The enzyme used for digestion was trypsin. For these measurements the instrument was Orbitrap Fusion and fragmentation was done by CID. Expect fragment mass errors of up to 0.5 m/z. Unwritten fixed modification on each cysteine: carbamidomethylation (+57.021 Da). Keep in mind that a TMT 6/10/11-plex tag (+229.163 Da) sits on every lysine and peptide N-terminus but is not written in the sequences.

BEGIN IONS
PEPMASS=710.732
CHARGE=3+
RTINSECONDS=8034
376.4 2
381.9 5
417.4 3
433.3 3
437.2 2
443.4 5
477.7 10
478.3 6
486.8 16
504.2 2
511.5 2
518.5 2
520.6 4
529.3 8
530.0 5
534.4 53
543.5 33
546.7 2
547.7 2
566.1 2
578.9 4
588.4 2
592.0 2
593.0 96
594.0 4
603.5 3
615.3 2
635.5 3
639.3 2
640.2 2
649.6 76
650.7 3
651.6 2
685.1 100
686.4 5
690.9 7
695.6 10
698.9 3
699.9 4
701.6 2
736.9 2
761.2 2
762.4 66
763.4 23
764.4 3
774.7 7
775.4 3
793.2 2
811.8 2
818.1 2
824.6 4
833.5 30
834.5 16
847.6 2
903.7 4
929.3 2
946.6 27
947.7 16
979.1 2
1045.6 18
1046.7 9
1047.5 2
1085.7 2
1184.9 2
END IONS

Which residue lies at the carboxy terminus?
The residue is arginine (R).

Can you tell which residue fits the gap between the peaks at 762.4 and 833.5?
For a gap of 71.1, the match is alanine (A), with residue mass 71.0.

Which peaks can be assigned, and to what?
685.1 [b10²⁺]; 593.0 [b8²⁺]; 649.6 [b9²⁺]; 762.4 [y6]; 543.5 [b7²⁺]; 833.5 [y7]; 946.6 [y8]; 763.4 [y6+i]; 1045.6 [y9]; 486.8 [b6²⁺]; 947.7 [y8+i]; 834.5 [y7+i]; 1046.7 [y9+i]; 381.9 [y6²⁺]; 443.4 [b5²⁺]; 417.4 [y7²⁺]

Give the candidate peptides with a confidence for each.
FHELESIVIAPVEYVR - confident, 99%